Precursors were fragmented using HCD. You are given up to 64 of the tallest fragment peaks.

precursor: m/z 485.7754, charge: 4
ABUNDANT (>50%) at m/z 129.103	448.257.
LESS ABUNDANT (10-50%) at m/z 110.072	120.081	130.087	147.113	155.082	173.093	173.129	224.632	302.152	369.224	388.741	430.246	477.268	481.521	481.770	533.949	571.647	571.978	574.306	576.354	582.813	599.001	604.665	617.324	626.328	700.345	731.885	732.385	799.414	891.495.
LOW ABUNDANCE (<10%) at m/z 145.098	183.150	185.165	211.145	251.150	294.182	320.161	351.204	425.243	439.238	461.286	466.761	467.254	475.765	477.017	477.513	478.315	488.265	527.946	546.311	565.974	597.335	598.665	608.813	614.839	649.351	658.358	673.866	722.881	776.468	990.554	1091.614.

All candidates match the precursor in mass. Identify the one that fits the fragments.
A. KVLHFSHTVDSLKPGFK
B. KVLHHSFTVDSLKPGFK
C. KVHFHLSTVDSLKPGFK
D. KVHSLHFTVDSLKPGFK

Candidate A: KVLHFSHTVDSLKPGFK. Matched b and y ions by option: 26 for A, 23 for B, 20 for C and 19 for D.

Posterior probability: 99%
Fragment matches: 147.113 y(1), 294.182 y(2), 351.204 y(3), 448.257 y(4), 224.632 y(4)^2, 576.354 y(5), 776.468 y(7), 388.741 y(7)^2, 891.495 y(8), 990.554 y(9), 1091.614 y(10), 546.311 y(10)^2, 614.839 y(11)^2, 658.358 y(12)^2, 439.238 y(12)^3, 731.885 y(13)^2, 488.265 y(13)^3, 533.949 y(14)^3, 571.647 y(15)^3, 604.665 y(16)^3, 478.315 b(4), 425.243 b(7)^2, 475.765 b(8)^2, 582.813 b(10)^2, 626.328 b(11)^2, 598.665 b(16)^3, 129.103 y(1)-H2O, 130.087 y(1)-NH3, 430.246 y(4)-H2O, 649.351 y(12)-H2O^2, 722.881 y(13)-H2O^2, 211.145 b(2)-NH3, 461.286 b(4)-NH3, 466.761 b(8)-H2O^2, 467.254 b(8)-NH3^2, 574.306 b(10)-NH3^2, 617.324 b(11)-H2O^2, 673.866 b(12)-H2O^2, 481.521 prec-NH3^4, 155.082 int PG, 251.150 int LH, 302.152 int PGF, 110.072 immonium H, 120.081 immonium F, 481.770 prec-NH3^4 13C, 571.978 y(15)^3 13C, 599.001 b(16)^3 13C, 732.385 y(13)^2 13C